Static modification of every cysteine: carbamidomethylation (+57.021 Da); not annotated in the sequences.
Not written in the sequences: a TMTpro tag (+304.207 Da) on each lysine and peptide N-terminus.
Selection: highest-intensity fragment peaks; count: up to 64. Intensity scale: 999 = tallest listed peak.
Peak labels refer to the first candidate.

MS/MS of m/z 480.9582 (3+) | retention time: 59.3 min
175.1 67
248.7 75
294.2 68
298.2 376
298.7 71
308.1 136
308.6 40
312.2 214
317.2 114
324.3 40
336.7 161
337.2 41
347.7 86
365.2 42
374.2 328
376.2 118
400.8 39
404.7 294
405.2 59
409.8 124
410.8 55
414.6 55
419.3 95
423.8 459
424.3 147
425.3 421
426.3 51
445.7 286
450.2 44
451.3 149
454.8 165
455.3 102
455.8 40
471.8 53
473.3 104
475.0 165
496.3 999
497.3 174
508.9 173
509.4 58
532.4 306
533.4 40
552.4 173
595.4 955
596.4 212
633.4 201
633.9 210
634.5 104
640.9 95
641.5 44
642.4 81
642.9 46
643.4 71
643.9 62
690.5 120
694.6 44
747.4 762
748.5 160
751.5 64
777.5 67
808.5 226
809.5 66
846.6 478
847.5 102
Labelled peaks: 175.1 y1, 312.2 y2, 425.3 y3, 496.3 y4, 248.7 y4++, 595.4 y5, 298.2 y5++, 694.6 y6, 347.7 y6++, 751.5 y7, 376.2 y7++, 808.5 y8, 404.7 y8++, 455.3 y9++, 419.3 b1, 532.4 b2, 633.4 b3, 690.5 b4, 747.4 b5, 374.2 b5++, 846.6 b6, 423.8 b6++, 473.3 b7++, 508.9 b8++, 633.9 b10++, 294.2 y2-H2O, 365.2 b5-H2O++, 475.0 prec-H2O+++, 426.3 y3 13C, 497.3 y4 13C, 533.4 b2 13C, 596.4 y5 13C, 748.5 b5 13C, 809.5 y8 13C, 847.5 b6 13C
First choice: NLTGGVVALHR, 99%
Formula: C57[13C]7H110N18[15N]2O17; Mass error: -0.4 ppm; Explained intensity: 76%; Protein: Demethylmenaquinone methyltransferase (menG, A0A291QDY9); Order not fixed by the main ion series: none

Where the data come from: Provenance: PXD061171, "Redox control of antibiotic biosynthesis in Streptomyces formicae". Sample origin: Streptomyces formicae. Conditions of this sample: material: whole-cell biomass; medium: SFM agar; time: 5 days growth. The peptides result from digestion with trypsin. Setup: Orbitrap Eclipse, CID. Low-resolution MS/MS; allow 0.5 m/z on fragment masses.